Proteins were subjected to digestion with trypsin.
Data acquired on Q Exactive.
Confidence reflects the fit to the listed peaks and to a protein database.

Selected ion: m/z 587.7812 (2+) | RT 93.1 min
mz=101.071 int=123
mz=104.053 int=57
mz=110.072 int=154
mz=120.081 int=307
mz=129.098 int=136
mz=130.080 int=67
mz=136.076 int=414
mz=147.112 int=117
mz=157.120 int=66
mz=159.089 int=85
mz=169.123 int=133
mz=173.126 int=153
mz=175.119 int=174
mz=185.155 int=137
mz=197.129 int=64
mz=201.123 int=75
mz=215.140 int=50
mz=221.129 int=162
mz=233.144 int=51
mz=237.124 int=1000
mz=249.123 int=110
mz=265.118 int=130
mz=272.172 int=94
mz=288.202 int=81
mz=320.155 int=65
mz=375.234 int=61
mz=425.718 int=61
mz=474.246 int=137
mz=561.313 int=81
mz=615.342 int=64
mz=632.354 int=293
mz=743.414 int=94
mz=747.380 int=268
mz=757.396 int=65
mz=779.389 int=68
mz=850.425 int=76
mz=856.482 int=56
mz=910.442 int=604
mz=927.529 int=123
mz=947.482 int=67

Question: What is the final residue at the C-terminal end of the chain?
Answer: R, that is, arginine.

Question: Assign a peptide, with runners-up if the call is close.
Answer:
- TYYDAWSLR [99%]

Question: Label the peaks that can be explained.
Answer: 136.076 imm Y, 175.119 y1, 201.123 int(SL), 237.124 a2, 265.118 b2, 288.202 y2, 375.234 y3, 561.313 y4, 632.354 y5, 747.380 y6, 910.442 y7